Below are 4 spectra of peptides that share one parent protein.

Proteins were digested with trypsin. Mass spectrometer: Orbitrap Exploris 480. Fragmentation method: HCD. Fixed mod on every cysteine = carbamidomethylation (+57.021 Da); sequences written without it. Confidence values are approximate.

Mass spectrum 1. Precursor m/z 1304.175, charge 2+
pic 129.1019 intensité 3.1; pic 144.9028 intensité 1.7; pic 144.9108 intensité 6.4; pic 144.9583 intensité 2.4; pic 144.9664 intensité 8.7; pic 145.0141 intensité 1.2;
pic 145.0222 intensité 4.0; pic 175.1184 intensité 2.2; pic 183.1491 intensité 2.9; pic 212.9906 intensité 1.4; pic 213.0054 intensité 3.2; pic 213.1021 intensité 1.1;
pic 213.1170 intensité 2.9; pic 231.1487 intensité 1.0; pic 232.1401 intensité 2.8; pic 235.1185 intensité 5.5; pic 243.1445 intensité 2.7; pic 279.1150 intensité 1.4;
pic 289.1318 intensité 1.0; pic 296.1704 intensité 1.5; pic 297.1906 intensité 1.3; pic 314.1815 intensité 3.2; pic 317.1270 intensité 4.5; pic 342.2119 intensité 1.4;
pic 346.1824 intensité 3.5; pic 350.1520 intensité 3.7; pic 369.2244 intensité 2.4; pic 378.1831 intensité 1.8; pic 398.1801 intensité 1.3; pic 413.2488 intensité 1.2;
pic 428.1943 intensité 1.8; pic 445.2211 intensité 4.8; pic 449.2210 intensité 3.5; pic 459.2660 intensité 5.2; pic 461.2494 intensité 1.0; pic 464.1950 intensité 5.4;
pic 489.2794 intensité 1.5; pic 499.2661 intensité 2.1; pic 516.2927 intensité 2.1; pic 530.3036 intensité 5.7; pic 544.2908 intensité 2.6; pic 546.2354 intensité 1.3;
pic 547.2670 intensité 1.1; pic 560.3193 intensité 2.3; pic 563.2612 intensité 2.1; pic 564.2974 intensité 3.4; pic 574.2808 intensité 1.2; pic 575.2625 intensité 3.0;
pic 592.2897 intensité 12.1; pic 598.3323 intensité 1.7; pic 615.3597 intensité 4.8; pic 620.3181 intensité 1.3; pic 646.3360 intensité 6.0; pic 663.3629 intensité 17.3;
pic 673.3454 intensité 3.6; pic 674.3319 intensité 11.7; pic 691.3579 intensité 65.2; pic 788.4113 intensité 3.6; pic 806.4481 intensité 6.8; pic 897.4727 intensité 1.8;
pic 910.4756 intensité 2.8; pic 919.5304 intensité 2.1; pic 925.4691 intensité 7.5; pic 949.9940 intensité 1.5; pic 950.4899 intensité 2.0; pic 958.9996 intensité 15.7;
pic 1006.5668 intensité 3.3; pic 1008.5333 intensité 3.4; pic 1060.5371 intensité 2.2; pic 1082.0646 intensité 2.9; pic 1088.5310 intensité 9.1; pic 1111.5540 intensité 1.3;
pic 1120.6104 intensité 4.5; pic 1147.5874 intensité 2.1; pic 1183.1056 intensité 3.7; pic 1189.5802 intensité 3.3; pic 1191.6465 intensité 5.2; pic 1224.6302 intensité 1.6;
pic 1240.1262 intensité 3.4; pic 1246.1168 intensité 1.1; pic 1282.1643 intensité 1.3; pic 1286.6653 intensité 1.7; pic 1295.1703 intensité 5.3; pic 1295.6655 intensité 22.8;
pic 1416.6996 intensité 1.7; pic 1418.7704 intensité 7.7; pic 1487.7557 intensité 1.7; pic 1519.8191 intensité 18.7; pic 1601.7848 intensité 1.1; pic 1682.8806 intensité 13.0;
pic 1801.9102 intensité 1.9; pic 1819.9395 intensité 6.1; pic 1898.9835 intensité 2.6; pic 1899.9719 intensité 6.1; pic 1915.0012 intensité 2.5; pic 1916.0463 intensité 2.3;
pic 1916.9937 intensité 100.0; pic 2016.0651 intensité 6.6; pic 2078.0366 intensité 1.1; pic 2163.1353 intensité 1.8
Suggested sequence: KNAMFVPHYTLNANSIIYALNGR
Confidence: almost certain
Matched peaks: 175.1184 (y1) | 232.1401 (y2) | 235.1185 (int. PH) | 243.1445 (b2) | 279.1150 (int. MF) | 296.1704 (b3-H2O) | 314.1815 (b3) | 317.1270 (int. NAM) | 346.1824 (y3) | 350.1520 (int. AMF) | 378.1831 (int. MFV) | 398.1801 (int. PHY) | 428.1943 (b4-NH3) | 445.2211 (b4) | 449.2210 (int. AMFV) | 459.2660 (y4) | 464.1950 (int. NAMF) | 530.3036 (y5) | 564.2974 (a5) | 574.2808 (b5-H2O) | 575.2625 (b5-NH3) | 592.2897 (b5) | 663.3629 (a6) | 673.3454 (b6-H2O) | 674.3319 (b6-NH3) | 691.3579 (b6) | 788.4113 (b7) | 806.4481 (y7) | 897.4727 (a8) | 910.4756 (y16^2) | 919.5304 (y8) | 925.4691 (b8) | 949.9940 (y17-H2O^2) | 950.4899 (y17-NH3^2) | 958.9996 (y17^2) | 1006.5668 (y9) | 1008.5333 (y18^2) | 1060.5371 (a9) | 1082.0646 (y19^2) | 1088.5310 (b9) | 1120.6104 (y10) | 1147.5874 (y20^2) | 1183.1056 (y21^2) | 1189.5802 (b10) | 1191.6465 (y11) | 1240.1262 (y22^2) | 1295.1703 (precursor-H2O^2) | 1295.6655 (precursor-NH3^2) | 1416.6996 (b12) | 1418.7704 (y13) | 1487.7557 (b13) | 1519.8191 (y14) | 1601.7848 (b14) | 1682.8806 (y15) | 1801.9102 (b16) | 1819.9395 (y16) | 1898.9835 (y17-H2O) | 1899.9719 (y17-NH3) | 1915.0012 (b17) | 1916.9937 (y17) | 2016.0651 (y18) | 2078.0366 (b18) | 2163.1353 (y19)

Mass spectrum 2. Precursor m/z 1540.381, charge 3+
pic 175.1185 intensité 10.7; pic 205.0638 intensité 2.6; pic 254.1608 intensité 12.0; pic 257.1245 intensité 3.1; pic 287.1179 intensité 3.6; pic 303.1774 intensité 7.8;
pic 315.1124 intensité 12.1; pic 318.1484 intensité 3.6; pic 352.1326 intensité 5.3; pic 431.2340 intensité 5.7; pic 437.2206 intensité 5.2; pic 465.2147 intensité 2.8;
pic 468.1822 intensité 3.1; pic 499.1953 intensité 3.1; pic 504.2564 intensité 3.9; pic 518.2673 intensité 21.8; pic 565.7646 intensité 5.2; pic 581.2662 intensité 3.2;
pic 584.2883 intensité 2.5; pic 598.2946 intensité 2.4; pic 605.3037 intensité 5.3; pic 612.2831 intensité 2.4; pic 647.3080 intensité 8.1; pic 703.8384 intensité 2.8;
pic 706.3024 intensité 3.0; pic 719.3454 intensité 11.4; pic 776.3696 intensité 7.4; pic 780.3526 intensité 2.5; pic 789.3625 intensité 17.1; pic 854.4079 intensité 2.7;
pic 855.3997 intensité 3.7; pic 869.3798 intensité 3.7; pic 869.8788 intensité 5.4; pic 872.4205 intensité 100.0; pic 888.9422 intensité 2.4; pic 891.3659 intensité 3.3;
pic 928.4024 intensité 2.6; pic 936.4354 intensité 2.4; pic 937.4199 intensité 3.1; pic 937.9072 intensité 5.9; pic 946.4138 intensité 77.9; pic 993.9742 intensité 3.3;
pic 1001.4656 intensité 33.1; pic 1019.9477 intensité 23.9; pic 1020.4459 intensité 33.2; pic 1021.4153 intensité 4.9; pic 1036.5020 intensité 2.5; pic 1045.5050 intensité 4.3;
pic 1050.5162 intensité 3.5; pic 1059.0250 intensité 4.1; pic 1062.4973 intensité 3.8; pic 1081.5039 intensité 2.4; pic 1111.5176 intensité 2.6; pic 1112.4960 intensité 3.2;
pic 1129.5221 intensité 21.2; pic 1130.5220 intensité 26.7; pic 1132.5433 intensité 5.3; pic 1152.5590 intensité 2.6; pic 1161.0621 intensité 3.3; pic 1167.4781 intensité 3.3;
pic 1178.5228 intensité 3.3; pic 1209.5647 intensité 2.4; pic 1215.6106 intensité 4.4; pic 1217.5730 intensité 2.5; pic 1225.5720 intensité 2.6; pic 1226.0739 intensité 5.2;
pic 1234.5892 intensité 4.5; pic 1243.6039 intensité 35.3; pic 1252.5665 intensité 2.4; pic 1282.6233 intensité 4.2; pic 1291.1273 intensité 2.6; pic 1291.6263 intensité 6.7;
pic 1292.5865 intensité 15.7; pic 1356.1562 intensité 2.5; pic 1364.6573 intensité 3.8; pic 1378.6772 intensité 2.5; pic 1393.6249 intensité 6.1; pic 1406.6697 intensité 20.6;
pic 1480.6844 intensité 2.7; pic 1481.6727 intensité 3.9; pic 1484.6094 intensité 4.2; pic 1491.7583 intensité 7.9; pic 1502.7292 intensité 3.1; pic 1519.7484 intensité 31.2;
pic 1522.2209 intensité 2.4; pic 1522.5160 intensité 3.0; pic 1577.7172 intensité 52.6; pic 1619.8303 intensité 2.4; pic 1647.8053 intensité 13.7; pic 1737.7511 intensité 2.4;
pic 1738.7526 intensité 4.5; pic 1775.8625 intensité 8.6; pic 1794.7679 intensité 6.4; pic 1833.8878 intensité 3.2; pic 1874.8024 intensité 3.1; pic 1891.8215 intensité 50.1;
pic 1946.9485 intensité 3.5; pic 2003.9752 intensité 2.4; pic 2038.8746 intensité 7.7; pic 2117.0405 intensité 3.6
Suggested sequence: RPSYTNGPQEIYIQQGNGIFGM[Oxidation]IFPGCPSTYQEPQESQQR
Confidence: almost certain
Matched peaks: 175.1185 (y1) | 205.0638 (int. GM[Oxidation]) | 254.1608 (b2) | 257.1245 (int. QQ) | 303.1774 (y2) | 315.1124 (int. PGC) | 318.1484 (int. GM[Oxidation]I) | 352.1326 (int. FGM[Oxidation]) | 431.2340 (y3) | 465.2147 (int. IFGM[Oxidation]) | 499.1953 (int. PGCPS) | 504.2564 (b4) | 518.2673 (y4) | 565.7646 (b10^2) | 605.3037 (b5) | 647.3080 (y5) | 703.8384 (b12^2) | 706.3024 (int. PSTYQE) | 719.3454 (b6) | 776.3696 (b7) | 780.3526 (y13-H2O^2) | 789.3625 (y13^2) | 854.4079 (y7-H2O) | 869.3798 (y14^2) | 869.8788 (y14^2+i) | 872.4205 (y7) | 937.9072 (y16-NH3^2) | 946.4138 (y16^2) | 993.9742 (b18-NH3^2) | 1019.9477 (y17^2) | 1020.4459 (y17^2+i) | 1050.5162 (b19-NH3^2) | 1059.0250 (b19^2) | 1111.5176 (y9-H2O) | 1129.5221 (y9) | 1130.5220 (b10) | 1152.5590 (b21-NH3^2) | 1161.0621 (b21^2) | 1178.5228 (y20^2) | 1215.6106 (a11) | 1226.0739 (b22-NH3^2) | 1234.5892 (b22^2) | 1243.6039 (b11) | 1282.6233 (b23-NH3^2) | 1291.1273 (b23^2) | 1291.6263 (b23^2+i) | 1292.5865 (y10) | 1356.1562 (b24-NH3^2) | 1364.6573 (b24^2) | 1378.6772 (a12) | 1393.6249 (y11) | 1406.6697 (b12) | 1491.7583 (a13) | 1502.7292 (b13-NH3) | 1519.7484 (b13) | 1577.7172 (y13) | 1647.8053 (b14) | 1737.7511 (y14) | 1738.7526 (y14+i) | 1775.8625 (b15) | 1794.7679 (y15) | 1874.8024 (y16-NH3) | 1891.8215 (y16) | 1946.9485 (b17) | 2038.8746 (y17) | 2117.0405 (b19)

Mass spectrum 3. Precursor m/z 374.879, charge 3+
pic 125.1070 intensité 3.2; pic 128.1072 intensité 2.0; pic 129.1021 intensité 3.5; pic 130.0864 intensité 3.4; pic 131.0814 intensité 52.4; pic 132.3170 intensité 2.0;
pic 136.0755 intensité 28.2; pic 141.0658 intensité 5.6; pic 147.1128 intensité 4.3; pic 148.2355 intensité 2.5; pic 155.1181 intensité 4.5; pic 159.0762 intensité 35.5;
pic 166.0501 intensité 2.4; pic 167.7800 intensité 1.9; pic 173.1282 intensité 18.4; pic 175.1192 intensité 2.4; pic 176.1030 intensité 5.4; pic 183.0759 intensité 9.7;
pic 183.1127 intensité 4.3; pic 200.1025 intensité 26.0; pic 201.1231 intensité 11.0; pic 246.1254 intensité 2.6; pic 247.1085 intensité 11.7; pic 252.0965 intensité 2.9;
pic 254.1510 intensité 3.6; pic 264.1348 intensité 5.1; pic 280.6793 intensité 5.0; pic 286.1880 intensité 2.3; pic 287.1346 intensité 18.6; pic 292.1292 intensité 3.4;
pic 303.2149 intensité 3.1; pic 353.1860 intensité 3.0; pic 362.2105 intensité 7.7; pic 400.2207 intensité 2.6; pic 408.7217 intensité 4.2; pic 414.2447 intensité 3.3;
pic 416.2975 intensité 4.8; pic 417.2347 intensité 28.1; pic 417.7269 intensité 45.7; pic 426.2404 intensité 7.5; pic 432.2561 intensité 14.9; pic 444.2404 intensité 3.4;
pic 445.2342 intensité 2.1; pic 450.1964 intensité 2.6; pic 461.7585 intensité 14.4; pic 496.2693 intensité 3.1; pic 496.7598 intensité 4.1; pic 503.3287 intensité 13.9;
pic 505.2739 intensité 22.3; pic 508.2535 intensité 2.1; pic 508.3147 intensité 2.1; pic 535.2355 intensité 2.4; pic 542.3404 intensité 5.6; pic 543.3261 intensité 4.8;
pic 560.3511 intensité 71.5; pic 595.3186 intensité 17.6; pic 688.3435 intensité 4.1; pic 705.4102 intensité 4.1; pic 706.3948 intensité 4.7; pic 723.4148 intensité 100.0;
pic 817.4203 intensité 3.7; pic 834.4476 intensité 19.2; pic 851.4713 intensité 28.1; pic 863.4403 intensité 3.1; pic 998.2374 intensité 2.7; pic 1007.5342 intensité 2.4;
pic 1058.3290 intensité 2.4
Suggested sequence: LSAQYGSLRK
Confidence: almost certain
Matched peaks: 129.1021 (y1-H2O) | 130.0864 (y1-NH3) | 131.0814 (int. SA-CO) | 136.0755 (immonium Y) | 141.0658 (int. SA-H2O) | 147.1128 (y1) | 159.0762 (int. SA) | 173.1282 (a2) | 183.1127 (b2-H2O) | 200.1025 (int. AQ) | 201.1231 (b2) | 254.1510 (b3-H2O) | 264.1348 (int. QY-CO) | 280.6793 (y5^2) | 286.1880 (y2-NH3) | 287.1346 (int. SAQ) | 292.1292 (int. QY) | 303.2149 (y2) | 362.2105 (y6^2) | 400.2207 (b4) | 414.2447 (int. GSLR) | 416.2975 (y3) | 417.2347 (y7-H2O^2) | 417.7269 (y7-NH3^2) | 426.2404 (y7^2) | 450.1964 (int. SAQY) | 461.7585 (y8^2) | 496.2693 (y9-H2O^2) | 496.7598 (y9-NH3^2) | 503.3287 (y4) | 505.2739 (y9^2) | 542.3404 (y5-H2O) | 543.3261 (y5-NH3) | 560.3511 (y5) | 705.4102 (y6-H2O) | 706.3948 (y6-NH3) | 723.4148 (y6) | 834.4476 (y7-NH3) | 851.4713 (y7)

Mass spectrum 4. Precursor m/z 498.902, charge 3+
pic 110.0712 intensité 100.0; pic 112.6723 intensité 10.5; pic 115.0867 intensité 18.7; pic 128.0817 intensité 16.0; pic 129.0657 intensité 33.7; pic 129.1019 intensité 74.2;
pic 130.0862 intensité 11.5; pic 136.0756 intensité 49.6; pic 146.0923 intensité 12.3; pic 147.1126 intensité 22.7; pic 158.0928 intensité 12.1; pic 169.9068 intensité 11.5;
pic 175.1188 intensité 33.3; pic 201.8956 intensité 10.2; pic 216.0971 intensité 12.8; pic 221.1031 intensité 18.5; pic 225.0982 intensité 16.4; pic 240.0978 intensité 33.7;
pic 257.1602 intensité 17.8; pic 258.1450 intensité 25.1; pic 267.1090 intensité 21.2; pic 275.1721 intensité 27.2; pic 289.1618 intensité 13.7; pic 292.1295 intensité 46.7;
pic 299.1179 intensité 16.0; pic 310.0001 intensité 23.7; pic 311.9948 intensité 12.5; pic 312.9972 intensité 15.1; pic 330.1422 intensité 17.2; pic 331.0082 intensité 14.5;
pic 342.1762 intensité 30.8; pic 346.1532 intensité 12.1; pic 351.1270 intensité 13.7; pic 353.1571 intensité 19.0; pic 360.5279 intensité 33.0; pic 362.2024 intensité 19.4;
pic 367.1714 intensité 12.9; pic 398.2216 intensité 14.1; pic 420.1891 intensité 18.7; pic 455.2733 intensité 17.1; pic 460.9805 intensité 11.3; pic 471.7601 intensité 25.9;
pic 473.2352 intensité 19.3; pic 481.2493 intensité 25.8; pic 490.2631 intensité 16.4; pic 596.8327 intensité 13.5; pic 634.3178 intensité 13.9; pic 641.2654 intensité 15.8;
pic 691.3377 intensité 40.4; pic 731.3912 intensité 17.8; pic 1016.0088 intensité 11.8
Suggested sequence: YQQQQQGGSQSQK
Confidence: almost certain
Matched peaks: 129.1019 (y1-H2O) | 130.0862 (y1-NH3) | 136.0756 (immonium Y) | 147.1126 (y1) | 257.1602 (y2-H2O) | 258.1450 (y2-NH3) | 275.1721 (y2) | 292.1295 (b2) | 330.1422 (int. QGGS) | 362.2024 (y3) | 420.1891 (b3) | 473.2352 (y4-NH3) | 490.2631 (y4) | 634.3178 (y6) | 691.3377 (y7)

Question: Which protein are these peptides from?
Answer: Glycinin G2 (GY2, P04405, Glycine max).

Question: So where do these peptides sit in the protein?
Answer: RPSYTNGPQEIYIQQGNGIFGMIFPGCPSTYQEPQESQQR (78-117), YQQQQQGGSQSQK (192-204), LSAQYGSLRK (347-356), KNAMFVPHYTLNANSIIYALNGR (356-378).

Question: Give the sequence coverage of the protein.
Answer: 18% of the sequence (85 out of 485 residues).